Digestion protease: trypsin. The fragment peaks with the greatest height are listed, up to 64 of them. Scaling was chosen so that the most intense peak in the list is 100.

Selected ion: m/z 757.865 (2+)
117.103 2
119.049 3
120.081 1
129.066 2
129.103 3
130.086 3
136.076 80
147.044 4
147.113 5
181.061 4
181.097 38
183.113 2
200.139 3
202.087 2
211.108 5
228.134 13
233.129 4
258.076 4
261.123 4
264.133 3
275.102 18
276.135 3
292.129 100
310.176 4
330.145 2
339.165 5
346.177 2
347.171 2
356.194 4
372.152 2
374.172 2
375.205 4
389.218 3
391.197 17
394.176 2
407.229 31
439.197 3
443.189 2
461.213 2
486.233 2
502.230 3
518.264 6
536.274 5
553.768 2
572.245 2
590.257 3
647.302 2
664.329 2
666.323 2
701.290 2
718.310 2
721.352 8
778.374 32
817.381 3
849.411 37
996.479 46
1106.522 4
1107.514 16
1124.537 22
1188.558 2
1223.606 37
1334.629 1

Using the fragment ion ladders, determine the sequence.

The precursor has m/z 757.865 and charge 2+, which gives a neutral mass of 1513.715 Da.

y ladder from the C-terminus, baseline water + proton = 19.018:
y1 147.113: +128.095 = K
y2 310.176: +163.063 = Y
y3 407.229: +97.053 = P
y4 536.274: +129.045 = E
y5 664.329: +128.055 = Q
y6 721.352: +57.023 = G
y7 778.374: +57.022 = G
y8 849.411: +71.037 = A
y9 996.479: +147.068 = F
y10 1124.537: +128.058 = Q
y11 1223.606: +99.069 = V
From the last y ion to the intact peptide (MH+): 291.12 = a gap, perhaps Q + Y

b fragments, read from the N-terminus, starting with one proton (1.007):
b2 292.129: +291.122 = a gap, perhaps Q + Y
b3 391.197: +99.068 = V
b5 666.323: +275.126 = a gap, perhaps F + Q, or K + M(+15.99)

Sequence with mass gaps: [291.122]VQFAGGQEPYK.

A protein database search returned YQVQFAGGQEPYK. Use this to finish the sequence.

YQ weighs 291.122, for the gap of 291.122.
Total: 1513.720 Da calculated, 1513.715 Da from the precursor.

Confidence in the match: 0.99
Fragment annotation: 120.08 (immonium F), 129.07 (int AG), 129.10 (y1-H2O), 130.09 (y1-NH3), 136.08 (immonium Y), 147.11 (y1), 200.14 (int QV-CO), 228.13 (int QV), 233.13 (int PY-CO), 261.12 (int PY), 264.13 (a2), 275.10 (b2-NH3), 276.14 (int QF), 292.13 (b2), 310.18 (y2), 347.17 (int QFA), 356.19 (int QVQ), 372.15 (int GGQE), 374.17 (b3-NH3), 375.21 (int VQF), 389.22 (y3-H2O), 391.20 (b3), 407.23 (y3), 502.23 (b4-NH3), 518.26 (y4-H2O), 536.27 (y4), 553.77 (y10-H2O²⁺), 647.30 (y5-NH3), 664.33 (y5), 666.32 (b5), 721.35 (y6), 778.37 (y7), 849.41 (y8), 996.48 (y9), 1106.52 (y10-H2O), 1107.51 (y10-NH3), 1124.54 (y10), 1223.61 (y11), 1334.63 (y12-NH3)